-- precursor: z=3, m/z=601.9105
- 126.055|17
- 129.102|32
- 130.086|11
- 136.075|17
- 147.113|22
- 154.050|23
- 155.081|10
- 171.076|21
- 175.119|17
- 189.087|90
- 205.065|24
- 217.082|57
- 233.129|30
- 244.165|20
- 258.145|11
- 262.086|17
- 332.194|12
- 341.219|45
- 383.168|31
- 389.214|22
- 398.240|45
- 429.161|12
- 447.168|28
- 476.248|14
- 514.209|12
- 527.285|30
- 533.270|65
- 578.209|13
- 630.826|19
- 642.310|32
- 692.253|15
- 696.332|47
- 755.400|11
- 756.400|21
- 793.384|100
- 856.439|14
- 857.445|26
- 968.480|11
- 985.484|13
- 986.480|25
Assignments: y1-H2O 129.102 | y1-NH3 130.086 | imm Y 136.075 | y1 147.113 | b2 205.065 | y2-NH3 258.145 | b3 262.086 | y3 332.194 | b6-CH4SO 383.168 | y4 389.214 | b6-H2O 429.161 | b6 447.168 | y5 476.248 | b7-CH4SO 514.209 | y6 533.270 | b7 578.209 | b8 692.253 | y7 696.332 | y8 793.384
Ranked matches: {"M[+15.9949]GGGGAMNM[+15.9949]GDPYGSGGQK": "98%"}
Modified residues: oxidation on M1 and oxidation on M9 | Chemical formula: C70H110N22O28S3 | Theoretical neutral mass: 1802.7022 Da | Precursor error: +4.1 ppm | Share of listed intensity explained: 47% | Cleavages seen: 12 of 18 | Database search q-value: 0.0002 | Source protein: Splicing factor, proline- and glutamine-rich (SFPQ, P23246) | Residues: 612-630 | Residues whose order the peaks leave open: M1-G2, G4-A6, M9-D11, G17-Q18

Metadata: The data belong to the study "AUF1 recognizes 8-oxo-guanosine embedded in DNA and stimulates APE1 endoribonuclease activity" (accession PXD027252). Origin (species): Homo sapiens. Digestion enzyme: trypsin. The measurements used Q Exactive as the mass spectrometer and HCD for fragmentation.